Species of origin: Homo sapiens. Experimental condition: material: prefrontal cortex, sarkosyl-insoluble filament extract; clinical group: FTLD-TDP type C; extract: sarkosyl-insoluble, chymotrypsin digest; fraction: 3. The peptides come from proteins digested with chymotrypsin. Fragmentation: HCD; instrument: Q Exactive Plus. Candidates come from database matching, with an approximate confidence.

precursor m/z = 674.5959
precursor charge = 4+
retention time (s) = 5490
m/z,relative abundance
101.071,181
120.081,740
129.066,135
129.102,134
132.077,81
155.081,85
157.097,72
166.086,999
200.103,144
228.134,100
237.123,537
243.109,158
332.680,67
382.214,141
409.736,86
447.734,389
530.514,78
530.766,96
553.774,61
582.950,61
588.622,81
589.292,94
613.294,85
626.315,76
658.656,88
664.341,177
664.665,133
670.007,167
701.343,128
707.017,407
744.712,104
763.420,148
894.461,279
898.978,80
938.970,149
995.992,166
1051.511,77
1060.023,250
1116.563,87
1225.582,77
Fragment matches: 166.086 y1 +F, 237.123 y2 +A, 129.066 b2 +GA, 332.680 b7 2+, 763.420 b8 +V, 382.214 b8 2+, 894.461 b9 +M, 447.734 b9 2+, 553.774 b11 2+ +PD, 589.292 b12 2+ +A, 588.622 b17 3+, 938.970 b18 2+ +L, 626.315 b18 3+, 995.992 b19 2+ +N, 1060.023 b20 2+ +Q, 707.017 b20 3+, 1116.563 b21 2+ +L, 744.712 b21 3+, 120.081 b3-H2O 2+, 1051.511 b20-NH3 2+, 101.071 a2, 129.102 int GV-CO, 157.097 int GV, 200.103 int GAA, 228.134 int LN, 243.109 int NQ
Likeliest peptide: GAKNHGVVMPDANKENTLNQLVGAAF
Match probability: 0.99
Molecular formula: C116H187N35O37S
Matched intensity: 80%
Cleavages seen: 13 of 25
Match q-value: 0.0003
Protein match: Methylmalonate-semialdehyde/malonate-semialdehyde dehydrogenase [acylating], mitochondrial (ALDH6A1, Q02252)
Residues: 285-310
Taxon: Homo sapiens
Observed mass: 2694.354 Da
Order not fixed by the main ion series: G1-A2, K3-V7, P10-D11, N13-T17, V22-A24